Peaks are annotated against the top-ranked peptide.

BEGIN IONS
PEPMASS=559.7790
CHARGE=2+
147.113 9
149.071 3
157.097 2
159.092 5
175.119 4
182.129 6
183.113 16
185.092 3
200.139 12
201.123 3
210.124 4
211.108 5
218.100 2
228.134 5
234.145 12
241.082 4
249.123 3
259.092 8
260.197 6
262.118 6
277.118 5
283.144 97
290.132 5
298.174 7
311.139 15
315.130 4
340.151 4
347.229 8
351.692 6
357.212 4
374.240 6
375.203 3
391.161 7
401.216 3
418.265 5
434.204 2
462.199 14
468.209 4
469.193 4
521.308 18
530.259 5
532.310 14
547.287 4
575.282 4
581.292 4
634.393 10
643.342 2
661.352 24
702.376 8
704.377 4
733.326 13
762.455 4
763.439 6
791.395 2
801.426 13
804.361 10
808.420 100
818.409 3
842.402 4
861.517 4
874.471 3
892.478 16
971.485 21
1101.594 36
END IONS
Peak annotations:
mz,ion
147.113,y(1)
234.145,y(2)
347.229,y(3)
418.265,y(4)
532.310,y(5)
661.352,y(6)
808.420,y(7)
971.485,y(8)
311.139,b(2)
201.123,y(4)-NH3²⁺
643.342,y(6)-H2O
791.395,y(7)-NH3
283.144,a(2)
249.123,internal FE-CO
277.118,internal FE
315.130,internal ENA
391.161,internal FEN
462.199,internal FENA
Peptide call: FYFENALSK - secure
Calculated mass: 1117.5444 Da; Share of listed intensity explained: 53%; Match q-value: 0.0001; Species: Mus musculus

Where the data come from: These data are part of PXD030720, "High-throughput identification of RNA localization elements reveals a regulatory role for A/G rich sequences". The sample comes from Mus musculus. Sample conditions: material: RNA pull-down eluate from differentiated neuronal cell lysate; extract: desthiobiotinylated RNA affinity purification. Digestion of the proteins employed trypsin. Acquisition instrument: Q Exactive HF. Charge deconvolution was applied to those fragments whose charge was readable.